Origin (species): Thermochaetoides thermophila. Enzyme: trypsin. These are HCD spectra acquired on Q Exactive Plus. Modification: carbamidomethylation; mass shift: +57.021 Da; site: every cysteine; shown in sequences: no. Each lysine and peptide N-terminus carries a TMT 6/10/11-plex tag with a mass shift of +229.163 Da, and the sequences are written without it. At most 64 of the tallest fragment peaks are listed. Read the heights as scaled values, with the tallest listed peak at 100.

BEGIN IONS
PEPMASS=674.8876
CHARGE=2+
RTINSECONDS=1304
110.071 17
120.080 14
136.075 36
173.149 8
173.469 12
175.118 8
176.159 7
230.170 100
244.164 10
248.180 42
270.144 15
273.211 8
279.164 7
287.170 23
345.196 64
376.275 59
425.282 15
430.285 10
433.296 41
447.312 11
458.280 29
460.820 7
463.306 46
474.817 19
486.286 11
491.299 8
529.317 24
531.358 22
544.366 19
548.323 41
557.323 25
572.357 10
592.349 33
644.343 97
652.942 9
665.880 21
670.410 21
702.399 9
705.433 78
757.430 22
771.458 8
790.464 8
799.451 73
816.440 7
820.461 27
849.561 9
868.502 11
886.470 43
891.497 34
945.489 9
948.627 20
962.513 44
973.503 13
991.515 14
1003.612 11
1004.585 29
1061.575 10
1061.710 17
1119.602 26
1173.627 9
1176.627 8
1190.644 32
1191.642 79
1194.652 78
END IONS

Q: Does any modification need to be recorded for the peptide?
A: Negative.

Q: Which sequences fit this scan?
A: DLADLESK
Estimated probability: 99%

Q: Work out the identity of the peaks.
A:
230.170 → whole tag
345.196 → b1
376.275 → y1
430.285 → a2
458.280 → b2
463.306 → y2
529.317 → b3
592.349 → y3
644.343 → b4
665.880 → p-H2O++
705.433 → y4
757.430 → b5
820.461 → y5
886.470 → b6
891.497 → y6
973.503 → b7
1004.585 → y7

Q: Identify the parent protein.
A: Nucleoporin NIC96 (NIC96, G0S024, Chaetomium thermophilum), residues 424 to 431.